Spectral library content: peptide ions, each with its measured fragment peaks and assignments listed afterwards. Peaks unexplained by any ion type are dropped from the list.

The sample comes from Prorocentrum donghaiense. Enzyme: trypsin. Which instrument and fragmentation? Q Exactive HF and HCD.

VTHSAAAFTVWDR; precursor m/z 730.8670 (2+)
110.071 Th, 100 (H immonium); 120.081 Th, 3 (F immonium); 159.091 Th, 3 (W immonium); 173.128 Th, 7 (a_2); 175.119 Th, 42 (y_1);
197.103 Th, 5 (internal HS-CO); 201.123 Th, 4 (b_2); 207.087 Th, 3 (internal HS-H2O); 211.118 Th, 3 (internal TH-CO); 225.098 Th, 29 (internal HS);
239.113 Th, 19 (internal TH); 278.124 Th, 4 (internal HSA-H2O); 296.134 Th, 4 (internal HSA); 308.134 Th, 3 (internal THS-H2O); 320.171 Th, 18 (b_3-H2O);
326.146 Th, 4 (internal THS); 338.181 Th, 20 (b_3); 367.172 Th, 4 (internal HSAA); 425.215 Th, 10 (b_4); 459.197 Th, 4 (y_3-NH3);
476.224 Th, 6 (y_3); 478.240 Th, 9 (b_5-H2O); 496.252 Th, 5 (b_5); 549.275 Th, 3 (b_6-H2O); 567.289 Th, 6 (b_6);
575.295 Th, 3 (y_4); 621.804 Th, 4 (y_11-H2O²⁺); 630.808 Th, 4 (y_11²⁺); 638.325 Th, 3 (b_7); 676.339 Th, 8 (y_5);
823.406 Th, 17 (y_6); 894.445 Th, 23 (y_7); 965.483 Th, 31 (y_8); 1036.519 Th, 41 (y_9); 1105.542 Th, 4 (y_10-H2O);
1123.551 Th, 63 (y_10); 1260.607 Th, 6 (y_11)
Assignment confidence: 99%

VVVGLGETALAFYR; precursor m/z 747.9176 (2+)
120.081 Th, 19 (F immonium); 129.102 Th, 9 (internal VG-CO); 136.075 Th, 7 (Y immonium); 143.117 Th, 10 (internal GL-CO); 157.097 Th, 8 (internal VG);
157.133 Th, 4 (internal AL-CO); 171.112 Th, 8 (internal GL); 171.149 Th, 89 (a_2); 175.119 Th, 23 (y_1); 185.128 Th, 15 (internal AL);
187.070 Th, 3 (internal GE); 199.144 Th, 100 (b_2); 228.134 Th, 3 (internal GLG); 256.165 Th, 20 (internal VVG); 268.166 Th, 2 (internal TAL-H2O);
270.179 Th, 20 (internal VGL); 286.175 Th, 2 (internal TAL); 298.210 Th, 12 (b_3); 321.155 Th, 2 (y_2-NH3); 327.199 Th, 3 (internal VGLG);
338.181 Th, 7 (y_2); 355.234 Th, 16 (b_4); 369.251 Th, 17 (internal VVGL); 468.223 Th, 3 (y_3-NH3); 485.247 Th, 8 (y_3);
556.288 Th, 17 (y_4); 669.372 Th, 16 (y_5); 740.409 Th, 17 (y_6); 841.454 Th, 34 (y_7); 970.503 Th, 16 (y_8);
1009.514 Th, 3 (y_9-H2O); 1027.518 Th, 83 (y_9); 1140.601 Th, 11 (y_10); 1197.621 Th, 62 (y_11); 1296.690 Th, 34 (y_12)
Assignment confidence: 99%

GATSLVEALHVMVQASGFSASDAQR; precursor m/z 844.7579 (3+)
101.071 Th, 23 (a_2); 104.053 Th, 13 (M immonium); 110.071 Th, 17 (H immonium); 120.081 Th, 50 (F immonium); 129.066 Th, 10 (b_2);
175.119 Th, 37 (y_1); 200.102 Th, 18 (internal QA); 201.123 Th, 9 (internal SL); 212.102 Th, 15 (b_3-H2O); 228.134 Th, 26 (internal VQ);
230.113 Th, 21 (b_3); 237.134 Th, 11 (internal HV); 299.134 Th, 32 (b_4-H2O); 299.171 Th, 10 (internal VQA); 303.178 Th, 10 (y_2);
374.214 Th, 77 (y_3); 412.219 Th, 29 (b_5-H2O); 451.229 Th, 11 (internal EALH); 489.241 Th, 18 (y_4); 511.287 Th, 11 (b_6-H2O);
529.297 Th, 9 (b_6); 576.272 Th, 53 (y_5); 647.309 Th, 57 (y_6); 734.341 Th, 100 (y_7); 881.409 Th, 41 (y_8);
938.431 Th, 94 (y_9); 979.516 Th, 21 (b_10); 1025.462 Th, 79 (y_10); 1078.586 Th, 37 (b_11); 1096.498 Th, 48 (y_11);
1207.532 Th, 10 (y_12-NH3); 1209.625 Th, 30 (b_12); 1224.557 Th, 23 (y_12); 1308.693 Th, 24 (b_13); 1323.629 Th, 11 (y_13);
1454.669 Th, 17 (y_14)
Assignment confidence: 99%